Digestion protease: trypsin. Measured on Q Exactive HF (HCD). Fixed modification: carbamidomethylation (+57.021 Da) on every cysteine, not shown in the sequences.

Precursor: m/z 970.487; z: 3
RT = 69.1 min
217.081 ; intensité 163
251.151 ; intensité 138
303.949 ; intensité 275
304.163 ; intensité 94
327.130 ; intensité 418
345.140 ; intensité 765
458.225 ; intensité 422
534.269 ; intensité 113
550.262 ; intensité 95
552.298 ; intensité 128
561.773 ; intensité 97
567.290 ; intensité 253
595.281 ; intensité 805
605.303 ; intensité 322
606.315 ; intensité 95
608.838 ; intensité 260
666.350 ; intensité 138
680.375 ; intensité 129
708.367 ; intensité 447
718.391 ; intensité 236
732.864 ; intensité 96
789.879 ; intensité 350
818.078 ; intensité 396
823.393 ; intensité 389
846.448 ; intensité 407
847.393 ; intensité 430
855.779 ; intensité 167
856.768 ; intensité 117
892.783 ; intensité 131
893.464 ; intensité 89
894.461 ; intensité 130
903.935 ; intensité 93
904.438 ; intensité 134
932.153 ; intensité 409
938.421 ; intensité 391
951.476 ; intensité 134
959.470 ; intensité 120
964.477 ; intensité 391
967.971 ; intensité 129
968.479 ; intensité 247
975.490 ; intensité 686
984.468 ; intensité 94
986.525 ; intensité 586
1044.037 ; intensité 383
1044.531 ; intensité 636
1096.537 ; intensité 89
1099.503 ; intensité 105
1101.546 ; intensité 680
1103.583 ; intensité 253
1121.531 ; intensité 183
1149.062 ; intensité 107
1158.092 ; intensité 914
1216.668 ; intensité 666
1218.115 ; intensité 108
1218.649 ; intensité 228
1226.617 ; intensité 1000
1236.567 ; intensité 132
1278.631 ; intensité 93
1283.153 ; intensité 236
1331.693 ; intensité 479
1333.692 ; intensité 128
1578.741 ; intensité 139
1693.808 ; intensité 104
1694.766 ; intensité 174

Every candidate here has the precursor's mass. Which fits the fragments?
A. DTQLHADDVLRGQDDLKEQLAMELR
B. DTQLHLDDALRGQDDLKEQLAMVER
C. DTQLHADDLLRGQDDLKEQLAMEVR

B
b and y ions that find a matching peak: 7 for A, 34 for B and 28 for C.

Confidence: 0.99
Matched peaks:
217.081: b(2)
251.151: LH internal
304.163: y(2)
327.130: b(3)-H2O
345.140: b(3)
458.225: b(4)
534.269: y(4)
552.298: y(9)^2
561.773: b(10)^2
567.290: a(5)
595.281: b(5)
605.303: y(5)
608.838: y(10)^2
666.350: y(11)^2
680.375: a(6)
708.367: b(6)
718.391: y(6)
789.879: b(14)^2
823.393: b(7)
846.448: y(7)
847.393: b(15)^2
855.779: y(22)^3
894.461: y(15)^2
903.935: b(16)^2
904.438: b(16)^2+i
938.421: b(8)
959.470: b(17)-NH3^2
964.477: prec-H2O^3
967.971: b(17)^2
968.479: b(17)^2+i
975.490: y(8)
986.525: y(17)^2
1044.037: y(18)^2
1044.531: y(18)^2+i
1096.537: b(19)^2
1101.546: y(19)^2
1103.583: y(9)
1149.062: y(20)-H2O^2
1158.092: y(20)^2
1216.668: y(10)
1218.115: y(21)-NH3^2
1226.617: y(21)^2
1278.631: b(11)
1283.153: y(22)^2
1331.693: y(11)
1578.741: b(14)